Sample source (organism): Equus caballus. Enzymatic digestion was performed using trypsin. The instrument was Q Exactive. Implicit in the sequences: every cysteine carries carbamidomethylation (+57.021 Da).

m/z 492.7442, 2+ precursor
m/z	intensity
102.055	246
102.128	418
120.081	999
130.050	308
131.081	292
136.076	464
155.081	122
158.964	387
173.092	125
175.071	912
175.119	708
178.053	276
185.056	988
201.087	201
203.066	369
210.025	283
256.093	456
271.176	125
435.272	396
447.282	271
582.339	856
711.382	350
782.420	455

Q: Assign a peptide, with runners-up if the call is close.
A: DSAEFFIR (confidence 0.99)

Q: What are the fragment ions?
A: y1+ = 175.119 | y3+ = 435.272 | y4+ = 582.339 | y5+ = 711.382 | y6+ = 782.420 | b2+ = 203.066 | y2-NH3+ = 271.176 | b2-H2O+ = 185.056 | b3-H2O+ = 256.093 | a2+ = 175.071 | int. AE-CO = 173.092 | int. AE = 201.087 | immonium E = 102.055 | immonium F = 120.081

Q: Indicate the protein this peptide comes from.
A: Collagen alpha-1(XV) chain (COL15A1, F6Q947), residues 1161 to 1168.

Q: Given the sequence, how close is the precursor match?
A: The m/z calculates to 492.7429, so the error is +2.6 ppm.